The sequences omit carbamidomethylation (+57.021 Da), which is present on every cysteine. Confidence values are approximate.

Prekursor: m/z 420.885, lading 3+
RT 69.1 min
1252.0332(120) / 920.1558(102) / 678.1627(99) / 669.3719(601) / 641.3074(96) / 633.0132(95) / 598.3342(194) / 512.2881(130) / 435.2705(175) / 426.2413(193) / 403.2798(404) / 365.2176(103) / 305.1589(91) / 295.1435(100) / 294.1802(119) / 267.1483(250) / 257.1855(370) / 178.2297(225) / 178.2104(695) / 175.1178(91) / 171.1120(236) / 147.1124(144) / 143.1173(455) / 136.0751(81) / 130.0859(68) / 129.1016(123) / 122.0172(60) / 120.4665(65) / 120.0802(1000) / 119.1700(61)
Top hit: FFDPK[GG]FAFK - high, 99%
Modified residues: a diglycine remnant of ubiquitin on K5
Cleavages seen: 6 of 8
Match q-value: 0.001
From protein: pre-rRNA 2'-O-ribose RNA methyltransferase FTSJ3 (FTSJ3, Q8IY81)
Location: 210-218
Organism: Homo sapiens
Observed mass: 1259.633 Da
Ion assignments: 120.0802 imm. F; 129.1016 y(1)-H2O; 130.0859 y(1)-NH3; 147.1124 y(1); 267.1483 a(2); 294.1802 y(2); 295.1435 b(2); 365.2176 y(3); 426.2413 y(6)++; 512.2881 y(4)

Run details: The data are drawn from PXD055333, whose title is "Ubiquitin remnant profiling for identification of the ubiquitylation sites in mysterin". Organism: Homo sapiens. Sample details: strain: HEK293T; material: cells; genotype: mysterin wild type overexpression; extract: K-ε-GG ubiquitin remnant peptide enrichment. Cleavage enzyme: trypsin. Instrument: Orbitrap Fusion Lumos, HCD.